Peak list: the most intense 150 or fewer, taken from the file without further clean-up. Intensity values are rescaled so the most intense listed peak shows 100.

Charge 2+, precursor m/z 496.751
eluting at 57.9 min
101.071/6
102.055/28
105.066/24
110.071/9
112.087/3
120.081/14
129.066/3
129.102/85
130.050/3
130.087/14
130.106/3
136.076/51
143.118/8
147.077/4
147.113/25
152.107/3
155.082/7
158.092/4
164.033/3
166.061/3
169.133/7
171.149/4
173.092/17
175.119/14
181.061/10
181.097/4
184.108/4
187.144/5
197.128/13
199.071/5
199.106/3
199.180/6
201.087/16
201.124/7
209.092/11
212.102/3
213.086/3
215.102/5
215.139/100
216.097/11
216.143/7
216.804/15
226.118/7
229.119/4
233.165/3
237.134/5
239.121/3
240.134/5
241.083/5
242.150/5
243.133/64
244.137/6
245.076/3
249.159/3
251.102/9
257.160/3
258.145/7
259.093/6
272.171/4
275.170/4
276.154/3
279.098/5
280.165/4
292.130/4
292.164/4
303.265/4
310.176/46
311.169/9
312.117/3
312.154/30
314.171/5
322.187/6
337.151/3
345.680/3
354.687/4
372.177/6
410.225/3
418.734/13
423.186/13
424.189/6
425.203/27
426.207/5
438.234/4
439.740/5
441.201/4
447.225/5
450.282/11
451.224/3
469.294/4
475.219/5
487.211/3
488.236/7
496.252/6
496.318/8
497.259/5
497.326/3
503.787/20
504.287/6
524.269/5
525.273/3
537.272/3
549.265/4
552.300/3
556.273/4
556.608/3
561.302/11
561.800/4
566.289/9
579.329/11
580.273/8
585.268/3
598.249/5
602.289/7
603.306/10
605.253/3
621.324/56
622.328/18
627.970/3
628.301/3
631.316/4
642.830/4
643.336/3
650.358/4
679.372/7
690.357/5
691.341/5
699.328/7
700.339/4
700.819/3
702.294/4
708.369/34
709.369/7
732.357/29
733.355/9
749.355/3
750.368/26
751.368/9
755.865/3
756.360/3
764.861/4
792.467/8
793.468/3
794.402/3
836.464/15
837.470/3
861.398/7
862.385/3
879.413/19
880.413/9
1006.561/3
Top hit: LEEPVDYK (99%)
Elemental formula: C45H69N9O16
Calculated mass: 991.4862 Da
Bond coverage: 7 of 7
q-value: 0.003
Cleavage: one end was not made by the enzyme
Order not fixed by the main ion series: none
Assigned peaks:
  215.14 a2
  129.10 y1-H2O
  243.13 b2
  621.32 y5
  136.08 imm. Y
  310.18 y2
  312.15 internal-PVD
  732.36 y6-H2O
  102.06 imm. E
  425.20 y3
  750.37 y6
  147.11 y1
  879.41 y7
  622.33 y5 iso1
  130.09 y1-NH3
  197.13 internal-PV
  733.36 y6-H2O iso1
  311.17 y5²⁺
  751.37 y6 iso1
  251.10 internal-DY-CO
  880.41 y7 iso1
  169.13 internal-PV-CO
  488.24 prec-NH3²⁺
  861.40 y7-H2O
  216.14 a2 iso1
  372.18 b3
  259.09 internal-EE
  244.14 b2 iso1
  524.27 y4
  475.22 internal-PVDY
  241.08 internal-EE-H2O
  426.21 y3 iso1
  215.10 internal-VD
  279.10 internal-DY
  292.16 y2-H2O
  441.20 internal-EPVD
  525.27 y4 iso1
  130.11 y1-H2O iso1
  862.39 y7-NH3

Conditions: Source species: Homo sapiens. Experimental condition: material: brain tissue; clinical group: idiopathic Parkinson's disease. Proteolytic enzyme: trypsin. Instrument: Q Exactive HF, HCD.